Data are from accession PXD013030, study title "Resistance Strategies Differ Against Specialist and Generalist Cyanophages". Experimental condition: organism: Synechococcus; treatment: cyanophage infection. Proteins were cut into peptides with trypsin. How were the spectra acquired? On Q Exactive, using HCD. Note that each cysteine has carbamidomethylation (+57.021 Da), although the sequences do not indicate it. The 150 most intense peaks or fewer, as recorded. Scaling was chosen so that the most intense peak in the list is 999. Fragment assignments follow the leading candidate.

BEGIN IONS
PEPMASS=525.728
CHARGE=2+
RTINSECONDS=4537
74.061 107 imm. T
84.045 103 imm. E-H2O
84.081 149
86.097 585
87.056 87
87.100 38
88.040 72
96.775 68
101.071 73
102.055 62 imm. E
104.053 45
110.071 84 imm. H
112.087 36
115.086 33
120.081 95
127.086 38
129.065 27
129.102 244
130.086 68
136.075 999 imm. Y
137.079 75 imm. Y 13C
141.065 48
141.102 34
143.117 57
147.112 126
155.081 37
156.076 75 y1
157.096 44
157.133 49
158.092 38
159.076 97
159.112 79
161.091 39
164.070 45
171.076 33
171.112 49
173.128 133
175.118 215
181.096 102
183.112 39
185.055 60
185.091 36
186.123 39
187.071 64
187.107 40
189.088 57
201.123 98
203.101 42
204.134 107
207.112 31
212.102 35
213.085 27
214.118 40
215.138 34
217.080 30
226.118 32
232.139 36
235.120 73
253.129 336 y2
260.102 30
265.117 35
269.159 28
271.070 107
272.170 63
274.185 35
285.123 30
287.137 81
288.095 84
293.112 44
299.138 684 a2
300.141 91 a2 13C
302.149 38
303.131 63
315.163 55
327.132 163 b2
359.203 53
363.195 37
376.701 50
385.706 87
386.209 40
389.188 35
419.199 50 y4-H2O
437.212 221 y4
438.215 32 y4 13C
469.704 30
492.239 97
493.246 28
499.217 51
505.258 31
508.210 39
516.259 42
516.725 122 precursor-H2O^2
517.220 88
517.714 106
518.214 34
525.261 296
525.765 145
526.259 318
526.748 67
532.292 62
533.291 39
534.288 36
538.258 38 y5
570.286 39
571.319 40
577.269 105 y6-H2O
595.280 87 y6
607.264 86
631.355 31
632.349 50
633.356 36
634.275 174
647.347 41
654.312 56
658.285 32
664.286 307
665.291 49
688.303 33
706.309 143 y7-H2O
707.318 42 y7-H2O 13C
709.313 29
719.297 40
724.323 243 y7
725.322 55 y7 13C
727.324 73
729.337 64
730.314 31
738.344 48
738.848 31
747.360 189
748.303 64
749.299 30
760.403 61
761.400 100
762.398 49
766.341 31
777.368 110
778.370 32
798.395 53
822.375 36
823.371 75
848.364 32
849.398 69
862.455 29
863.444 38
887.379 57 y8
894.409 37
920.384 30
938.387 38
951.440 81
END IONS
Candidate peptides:
#1 YYEGTPSPH, almost certain
Mods: none | Chemical formula: C48H63N11O16 | Calculated mass: 1049.4454 Da | Bond coverage: 7 of 8 | Measured neutral mass: 1049.441 Da